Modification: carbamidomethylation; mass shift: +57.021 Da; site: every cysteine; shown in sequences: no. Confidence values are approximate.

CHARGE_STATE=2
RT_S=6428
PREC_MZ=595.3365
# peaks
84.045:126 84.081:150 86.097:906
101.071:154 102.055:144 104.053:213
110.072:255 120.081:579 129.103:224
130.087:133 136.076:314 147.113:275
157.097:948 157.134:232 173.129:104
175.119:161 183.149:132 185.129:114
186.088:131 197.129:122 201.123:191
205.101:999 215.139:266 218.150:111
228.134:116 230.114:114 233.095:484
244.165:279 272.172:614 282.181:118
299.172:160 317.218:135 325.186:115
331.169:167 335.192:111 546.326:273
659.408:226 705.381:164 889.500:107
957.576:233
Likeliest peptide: TMANLITQVAK
Match confidence: firm
Precursor error: +4.0 ppm
Explained intensity: 55%
Backbone bonds with an ion: 6 of 10
Protein: Probable V-type proton ATPase subunit H 2 (vha-15, Q22494)
Protein positions: 80-90
Organism: Caenorhabditis elegans
Measured neutral mass: 1188.658 Da
Annotated peaks: 84.045 is immonium Q-NH3, 84.081 is immonium K-NH3, 86.097 is immonium L/I, 101.071 is immonium Q, 104.053 is immonium M, 129.103 is y1-H2O+, 130.087 is y1-NH3+, 147.113 is y1+, 186.088 is internal AN, 197.129 is internal IT-H2O, 201.123 is y2-NH3+, 205.101 is a2+, 215.139 is internal IT, 218.150 is y2+, 228.134 is internal NL, 230.114 is internal TQ, 233.095 is b2+, 299.172 is internal ANL, 317.218 is y3+, 546.326 is y5+, 659.408 is y6+, 957.576 is y9+

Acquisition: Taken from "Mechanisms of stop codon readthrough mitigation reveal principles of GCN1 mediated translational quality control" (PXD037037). The study's record names Caenorhabditis elegans and Homo sapiens. The proteins had been digested by trypsin. Run on Q Exactive HF, fragmented with HCD.